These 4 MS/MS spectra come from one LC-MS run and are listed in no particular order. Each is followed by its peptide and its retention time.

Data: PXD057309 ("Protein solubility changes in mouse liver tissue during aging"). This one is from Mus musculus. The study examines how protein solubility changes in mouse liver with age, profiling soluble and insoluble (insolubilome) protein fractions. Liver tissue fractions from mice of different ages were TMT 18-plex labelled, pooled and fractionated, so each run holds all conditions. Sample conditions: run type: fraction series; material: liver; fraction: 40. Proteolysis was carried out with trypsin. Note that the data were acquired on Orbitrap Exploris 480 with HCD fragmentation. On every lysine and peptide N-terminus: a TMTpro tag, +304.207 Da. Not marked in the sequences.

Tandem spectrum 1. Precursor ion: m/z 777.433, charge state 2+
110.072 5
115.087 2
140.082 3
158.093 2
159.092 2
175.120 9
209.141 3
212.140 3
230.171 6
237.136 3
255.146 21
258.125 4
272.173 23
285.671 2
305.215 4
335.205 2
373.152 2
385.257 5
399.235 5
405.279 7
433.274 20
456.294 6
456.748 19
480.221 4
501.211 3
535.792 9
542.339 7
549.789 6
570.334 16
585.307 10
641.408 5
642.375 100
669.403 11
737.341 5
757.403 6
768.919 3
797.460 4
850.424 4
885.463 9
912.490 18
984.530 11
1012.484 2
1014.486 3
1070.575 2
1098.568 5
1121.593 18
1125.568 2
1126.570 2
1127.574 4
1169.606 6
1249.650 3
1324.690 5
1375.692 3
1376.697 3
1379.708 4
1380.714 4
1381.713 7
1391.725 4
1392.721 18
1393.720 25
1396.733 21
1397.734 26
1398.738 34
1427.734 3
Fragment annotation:
| m/z | ion |
|---|---|
| 175.12 | y1 +R |
| 272.17 | y2 +P |
| 385.26 | y3 +I |
| 456.29 | y4 +A |
| 642.38 | y5 +W |
| 757.40 | y6 +D |
| 885.46 | y7 +Q |
| 984.53 | y8 +V |
| 1121.59 | y9 +H |
| 433.27 | b1 +Q |
| 570.33 | b2 +H |
| 669.40 | b3 +V |
| 797.46 | b4 +Q |
| 912.49 | b5 +D |
| 456.75 | b5^2+ |
| 1098.57 | b6 +W |
| 549.79 | b6^2+ |
| 1169.61 | b7 +A |
| 585.31 | b7^2+ |
| 158.09 | y1-NH3 |
| 255.15 | y2-NH3 |
| 405.28 | a1 |
| 542.34 | a2 |
| 641.41 | a3 |
| 1070.58 | a6 |
| 768.92 | prec-NH3^2+ |
| 209.14 | internal-HV-CO |
| 237.14 | internal-HV |
| 258.13 | internal-WA |
| 373.15 | internal-DWA |
| 480.22 | internal-HVQD |
| 501.21 | internal-QDWA |
| 110.07 | immonium H |
| 159.09 | immonium W |
| 305.22 | intact tag |
Matches:
* QHVQDWAIPR, confident
RT (min): 23.7

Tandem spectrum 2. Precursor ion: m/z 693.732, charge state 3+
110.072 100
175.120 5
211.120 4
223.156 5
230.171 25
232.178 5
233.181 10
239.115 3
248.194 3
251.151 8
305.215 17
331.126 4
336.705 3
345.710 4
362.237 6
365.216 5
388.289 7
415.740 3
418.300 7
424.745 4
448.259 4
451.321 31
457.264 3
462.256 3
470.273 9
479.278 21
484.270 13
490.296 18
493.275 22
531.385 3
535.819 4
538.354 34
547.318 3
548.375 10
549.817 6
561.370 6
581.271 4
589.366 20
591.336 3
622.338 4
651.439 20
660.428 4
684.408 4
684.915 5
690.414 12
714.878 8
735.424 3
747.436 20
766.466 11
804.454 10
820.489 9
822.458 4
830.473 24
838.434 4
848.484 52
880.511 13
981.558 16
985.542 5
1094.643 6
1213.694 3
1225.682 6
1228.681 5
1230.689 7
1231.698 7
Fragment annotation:
| m/z | ion |
|---|---|
| 451.32 | y1 +K |
| 538.35 | y2 +S |
| 651.44 | y3 +I |
| 766.47 | y4 +D |
| 880.51 | y5 +N |
| 981.56 | y6 +T |
| 1094.64 | y7 +L |
| 1231.70 | y8 +H |
| 362.24 | b1 +G |
| 490.30 | b2 +Q |
| 589.37 | b3 +V |
| 690.41 | b4 +T |
| 747.44 | b5 +G |
| 848.48 | b6 +T |
| 985.54 | b7 +H |
| 493.28 | b7^2+ |
| 549.82 | b8^2+ +L |
| 714.88 | b11^2+ +TND |
| 1213.69 | y8-H2O |
| 830.47 | b6-H2O |
| 484.27 | b7-H2O^2+ |
| 591.34 | b9-H2O^2+ |
| 561.37 | a3 |
| 820.49 | a6 |
| 211.12 | internal-TH-CO |
| 223.16 | internal-HL-CO |
| 239.12 | internal-TH |
| 251.15 | internal-HL |
| 331.13 | internal-TND |
| 110.07 | immonium H |
| 305.22 | intact tag |
Matches:
* GQVTGTHLTNDISK, confident
RT (min): 25.1

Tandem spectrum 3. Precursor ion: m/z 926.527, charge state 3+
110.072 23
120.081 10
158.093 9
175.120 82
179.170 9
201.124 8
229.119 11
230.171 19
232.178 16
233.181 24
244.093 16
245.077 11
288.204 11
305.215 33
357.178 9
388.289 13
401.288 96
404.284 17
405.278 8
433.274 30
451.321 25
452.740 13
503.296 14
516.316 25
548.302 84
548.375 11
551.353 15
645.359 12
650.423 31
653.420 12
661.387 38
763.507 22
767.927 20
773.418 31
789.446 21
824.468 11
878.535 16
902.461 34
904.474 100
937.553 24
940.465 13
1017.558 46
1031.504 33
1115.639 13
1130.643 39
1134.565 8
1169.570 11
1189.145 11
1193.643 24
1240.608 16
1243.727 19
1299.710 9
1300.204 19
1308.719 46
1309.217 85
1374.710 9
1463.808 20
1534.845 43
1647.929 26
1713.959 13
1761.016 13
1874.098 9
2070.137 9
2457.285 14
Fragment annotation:
| m/z | ion |
|---|---|
| 175.12 | y1 +R |
| 288.20 | y2 +L |
| 401.29 | y3 +L |
| 516.32 | y4 +D |
| 645.36 | y5 +E |
| 773.42 | y6 +Q |
| 902.46 | y7 +E |
| 1031.50 | y8 +E |
| 1463.81 | y9 +K |
| 1534.85 | y10 +A |
| 767.93 | y10^2+ |
| 1647.93 | y11 +I |
| 824.47 | y11^2+ |
| 1761.02 | y12 +L |
| 1874.10 | y13 +L |
| 937.55 | y13^2+ |
| 1115.64 | y16^2+ +LQD |
| 433.27 | b1 +Q |
| 548.30 | b2 +D |
| 661.39 | b3 +L |
| 789.45 | b4 +Q |
| 904.47 | b5 +D |
| 1017.56 | b6 +L |
| 1130.64 | b7 +L |
| 1243.73 | b8 +I |
| 1189.15 | b15^2+ |
| 158.09 | y1-NH3 |
| 405.28 | a1 |
| 201.12 | internal-DL-CO |
| 229.12 | internal-DL |
| 244.09 | internal-QD |
| 245.08 | internal-ED |
| 357.18 | internal-DLQ |
| 305.22 | intact tag |
Matches:
* QDLQDLLIAKEEQEDLLR, confident
RT (min): 80.7

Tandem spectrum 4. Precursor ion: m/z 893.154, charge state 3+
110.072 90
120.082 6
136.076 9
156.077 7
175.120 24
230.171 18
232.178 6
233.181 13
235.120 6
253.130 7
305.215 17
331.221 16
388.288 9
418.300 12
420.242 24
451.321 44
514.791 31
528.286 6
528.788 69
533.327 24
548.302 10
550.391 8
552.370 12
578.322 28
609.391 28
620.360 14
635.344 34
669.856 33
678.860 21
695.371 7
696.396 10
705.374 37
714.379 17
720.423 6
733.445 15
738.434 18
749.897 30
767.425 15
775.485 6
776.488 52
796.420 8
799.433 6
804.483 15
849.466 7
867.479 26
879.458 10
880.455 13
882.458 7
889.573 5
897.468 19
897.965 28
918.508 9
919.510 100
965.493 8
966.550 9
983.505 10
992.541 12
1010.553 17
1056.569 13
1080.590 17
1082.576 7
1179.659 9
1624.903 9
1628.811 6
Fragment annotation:
| m/z | ion |
|---|---|
| 451.32 | y1 +K |
| 552.37 | y2 +T |
| 609.39 | y3 +G |
| 738.43 | y4 +E |
| 867.48 | y5 +E |
| 966.55 | y6 +V |
| 1080.59 | y7 +N |
| 1179.66 | y8 +V |
| 418.30 | b1 +I |
| 533.33 | b2 +D |
| 620.36 | b3 +S |
| 733.45 | b4 +I |
| 804.48 | b5 +A |
| 919.51 | b6 +D |
| 1056.57 | b7 +H |
| 528.79 | b7^2+ |
| 578.32 | b8^2+ +V |
| 635.34 | b9^2+ +N |
| 678.86 | b10^2+ +S |
| 714.38 | b11^2+ +A |
| 749.90 | b12^2+ +A |
| 799.43 | b13^2+ +V |
| 720.42 | y4-H2O |
| 849.47 | y5-H2O |
| 669.86 | b10-H2O^2+ |
| 705.37 | b11-H2O^2+ |
| 897.47 | b15-NH3^2+ |
| 110.07 | immonium H |
| 305.22 | intact tag |
| 897.97 | b15-NH3^2+ M+1 |
Matches:
* IDSIADHVNSAAVNVEEGTK, confident
Apparently also in the isolation window: DQFTTLPEVK (2+), giving b2 548.30, y2 550.39, b3 695.37, y4 776.49, b4 796.42, y5 889.57, b6 1010.55
RT (min): 54.3